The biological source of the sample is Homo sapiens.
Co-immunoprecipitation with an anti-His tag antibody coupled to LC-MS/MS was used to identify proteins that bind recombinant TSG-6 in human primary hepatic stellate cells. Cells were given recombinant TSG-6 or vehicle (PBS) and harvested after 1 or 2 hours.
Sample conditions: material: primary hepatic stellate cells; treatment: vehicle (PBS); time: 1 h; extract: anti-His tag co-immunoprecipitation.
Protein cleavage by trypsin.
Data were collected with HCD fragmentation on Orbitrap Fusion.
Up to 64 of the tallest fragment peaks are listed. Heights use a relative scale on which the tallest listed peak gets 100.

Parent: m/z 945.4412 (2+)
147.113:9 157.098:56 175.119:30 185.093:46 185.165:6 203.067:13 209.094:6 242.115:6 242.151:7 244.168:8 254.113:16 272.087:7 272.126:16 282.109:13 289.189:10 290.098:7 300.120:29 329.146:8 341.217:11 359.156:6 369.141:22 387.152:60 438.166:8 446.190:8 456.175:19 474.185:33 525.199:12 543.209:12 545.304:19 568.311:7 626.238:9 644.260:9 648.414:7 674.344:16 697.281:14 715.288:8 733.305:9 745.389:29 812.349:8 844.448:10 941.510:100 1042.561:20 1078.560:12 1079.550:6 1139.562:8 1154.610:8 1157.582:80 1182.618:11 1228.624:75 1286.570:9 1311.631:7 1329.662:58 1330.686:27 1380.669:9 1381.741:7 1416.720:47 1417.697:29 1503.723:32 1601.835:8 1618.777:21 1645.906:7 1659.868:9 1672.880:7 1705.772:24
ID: SPSDSSTAS(fo)TPVAEQIER (good)
Mods: formylation on S9; Chemical formula: C76H124N22O34; Monoisotopic mass: 1888.8650 Da; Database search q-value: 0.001; Protein: Drebrin (DBN1, Q16643); Protein positions: 337-354; Neutral mass: 1888.868 Da
Marked peaks:
m/z 157.098: a(2)
m/z 175.119: y(1)
m/z 185.093: b(2)
m/z 203.067: int SD
m/z 242.151: int QI
m/z 254.113: b(3)-H2O
m/z 272.087: int SDS-H2O
m/z 272.126: b(3)
m/z 282.109: int PSD-H2O
m/z 290.098: int SDS
m/z 300.120: int PSD
m/z 329.146: int AEQ
m/z 359.156: a(4)
m/z 369.141: b(4)-H2O
m/z 387.152: b(4)
m/z 446.190: a(5)
m/z 456.175: b(5)-H2O
m/z 474.185: b(5)
m/z 543.209: b(6)-H2O
m/z 545.304: y(4)
m/z 644.260: b(7)-H2O
m/z 674.344: y(5)
m/z 715.288: b(8)-H2O
m/z 733.305: b(8)
m/z 745.389: y(6)
m/z 844.448: y(7)
m/z 941.510: y(8)
m/z 1042.561: y(9)
m/z 1139.562: y(10)-H2O
m/z 1157.582: y(10)
m/z 1228.624: y(11)
m/z 1329.662: y(12)
m/z 1416.720: y(13)
m/z 1503.723: y(14)
m/z 1618.777: y(15)
m/z 1705.772: y(16)